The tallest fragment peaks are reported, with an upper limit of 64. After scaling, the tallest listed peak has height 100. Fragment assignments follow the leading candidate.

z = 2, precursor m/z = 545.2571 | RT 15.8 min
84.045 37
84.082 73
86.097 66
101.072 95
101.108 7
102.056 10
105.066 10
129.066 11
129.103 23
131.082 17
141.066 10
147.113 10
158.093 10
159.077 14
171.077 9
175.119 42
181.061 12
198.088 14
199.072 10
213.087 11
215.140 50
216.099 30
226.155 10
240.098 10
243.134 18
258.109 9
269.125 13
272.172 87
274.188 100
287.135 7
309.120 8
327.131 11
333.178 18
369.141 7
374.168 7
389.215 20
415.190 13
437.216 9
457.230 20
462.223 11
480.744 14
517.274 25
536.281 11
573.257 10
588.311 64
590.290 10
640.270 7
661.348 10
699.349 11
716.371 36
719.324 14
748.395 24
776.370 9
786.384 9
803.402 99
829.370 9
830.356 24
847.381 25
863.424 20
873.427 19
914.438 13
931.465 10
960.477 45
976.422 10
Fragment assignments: immonium E-H2O = 84.045, immonium K-NH3 = 84.082, immonium L/I = 86.097, immonium Q = 101.072, immonium K = 101.108, immonium E = 102.056, y1-H2O = 129.103, y1 = 147.113, a2 = 215.140, b2 = 243.134, y3 = 333.178, y7-H2O++ = 415.190, y4 = 462.223, y5-NH3 = 573.257, y6 = 719.324, y7-H2O = 829.370, y7-NH3 = 830.356, y7 = 847.381, y8 = 976.422
Candidate: LEQEQEGEK (prob. 0.99)
Precursor mass error: +1.0 ppm
Share of listed intensity explained: 35%
Bonds covered: 6 of 8
From protein: Beta-adducin (Add2, Q9QYB8)
Residues: 577-585
Observed mass: 1088.500 Da
Order not fixed by the main ion series: E4-Q5, G7-E8

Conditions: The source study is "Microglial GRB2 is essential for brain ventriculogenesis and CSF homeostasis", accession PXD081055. The sample was taken from Mus musculus. Proteins were digested with trypsin. MS instrument: Q Exactive Plus | fragmentation: HCD.